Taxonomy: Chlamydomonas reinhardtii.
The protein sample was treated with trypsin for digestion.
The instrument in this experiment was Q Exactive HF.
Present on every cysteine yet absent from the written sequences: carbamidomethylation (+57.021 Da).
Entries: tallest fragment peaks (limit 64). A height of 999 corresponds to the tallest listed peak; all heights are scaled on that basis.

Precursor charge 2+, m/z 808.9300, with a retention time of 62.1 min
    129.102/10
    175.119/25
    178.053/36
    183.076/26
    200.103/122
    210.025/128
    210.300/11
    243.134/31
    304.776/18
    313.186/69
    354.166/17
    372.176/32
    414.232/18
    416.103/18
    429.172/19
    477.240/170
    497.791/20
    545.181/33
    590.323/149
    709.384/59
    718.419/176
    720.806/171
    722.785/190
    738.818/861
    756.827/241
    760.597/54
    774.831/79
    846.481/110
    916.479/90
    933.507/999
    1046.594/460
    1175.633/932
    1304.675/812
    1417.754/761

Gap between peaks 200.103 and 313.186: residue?
Delta = 113.083; match: leucine or isoleucine (L/I) (residue mass 113.084).

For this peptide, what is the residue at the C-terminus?
Arginine, i.e. R.

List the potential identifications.
AQLEELSQKLGTGSR
Reliability: confident, 99%
Close rivals: none found

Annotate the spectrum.
175.119,y1
183.076,b2-NH3
200.103,b2
243.134,LE internal
313.186,b3
354.166,LEE-H2O internal
372.176,LEE internal
477.240,y5
590.323,y6
709.384,y13 2+
718.419,y7
846.481,y8
916.479,y9-NH3
933.507,y9
1046.594,y10
1175.633,y11
1304.675,y12
1417.754,y13

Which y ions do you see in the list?
y1, y5, y6, y7, y8, y9, y10, y11, y12 and y13.

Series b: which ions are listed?
b2 and b3.